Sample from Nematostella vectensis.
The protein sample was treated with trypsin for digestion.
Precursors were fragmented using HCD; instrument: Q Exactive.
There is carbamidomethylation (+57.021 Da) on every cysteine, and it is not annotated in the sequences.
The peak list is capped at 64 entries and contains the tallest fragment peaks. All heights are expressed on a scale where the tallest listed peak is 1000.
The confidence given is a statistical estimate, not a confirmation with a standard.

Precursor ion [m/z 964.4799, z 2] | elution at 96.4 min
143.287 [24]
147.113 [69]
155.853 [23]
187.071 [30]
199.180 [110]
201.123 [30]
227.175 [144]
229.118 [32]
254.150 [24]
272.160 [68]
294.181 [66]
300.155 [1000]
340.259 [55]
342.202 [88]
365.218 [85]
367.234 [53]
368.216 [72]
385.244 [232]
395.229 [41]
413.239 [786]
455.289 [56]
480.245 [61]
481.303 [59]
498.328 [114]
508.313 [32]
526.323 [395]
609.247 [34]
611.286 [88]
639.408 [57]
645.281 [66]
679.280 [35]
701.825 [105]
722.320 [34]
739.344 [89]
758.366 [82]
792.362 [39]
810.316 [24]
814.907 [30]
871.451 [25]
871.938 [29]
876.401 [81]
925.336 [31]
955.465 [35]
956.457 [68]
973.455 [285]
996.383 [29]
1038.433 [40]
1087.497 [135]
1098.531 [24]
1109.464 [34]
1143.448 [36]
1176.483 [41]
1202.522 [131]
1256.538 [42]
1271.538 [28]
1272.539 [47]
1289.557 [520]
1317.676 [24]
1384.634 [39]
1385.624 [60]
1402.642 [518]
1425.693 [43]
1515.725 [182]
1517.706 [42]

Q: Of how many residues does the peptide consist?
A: It contains 17 residues.

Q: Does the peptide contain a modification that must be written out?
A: No, there is none to report.

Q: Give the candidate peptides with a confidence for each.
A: ADLLIISDNPHQMDAFK
Estimated probability: 0.99

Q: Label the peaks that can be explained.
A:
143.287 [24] none
147.113 [69] y1
155.853 [23] none
187.071 [30] b2
199.180 [110] int. LL-CO
201.123 [30] int. IS
227.175 [144] int. LL
229.118 [32] int. DL
254.150 [24] none
272.160 [68] a3
294.181 [66] y2
300.155 [1000] b3
340.259 [55] int. LLI
342.202 [88] int. DLL
365.218 [85] y3
367.234 [53] none
368.216 [72] none
385.244 [232] a4
395.229 [41] b4-H2O
413.239 [786] b4
455.289 [56] int. DLLI
480.245 [61] y4
481.303 [59] none
498.328 [114] a5
508.313 [32] b5-H2O
526.323 [395] b5
609.247 [34] int. PHQMD
611.286 [88] y5
639.408 [57] b6
645.281 [66] y11++
679.280 [35] none
701.825 [105] y12++
722.320 [34] y6-NH3
739.344 [89] y6
758.366 [82] y13++
792.362 [39] none
810.316 [24] none
814.907 [30] y14++
871.451 [25] y15++
871.938 [29] none
876.401 [81] y7
925.336 [31] none
955.465 [35] none
956.457 [68] none
973.455 [285] y8
996.383 [29] none
1038.433 [40] none
1087.497 [135] y9
1098.531 [24] none
1109.464 [34] none
1143.448 [36] none
1176.483 [41] none
1202.522 [131] y10
1256.538 [42] none
1271.538 [28] y11-H2O
1272.539 [47] y11-NH3
1289.557 [520] y11
1317.676 [24] b12
1384.634 [39] y12-H2O
1385.624 [60] y12-NH3
1402.642 [518] y12
1425.693 [43] none
1515.725 [182] y13
1517.706 [42] none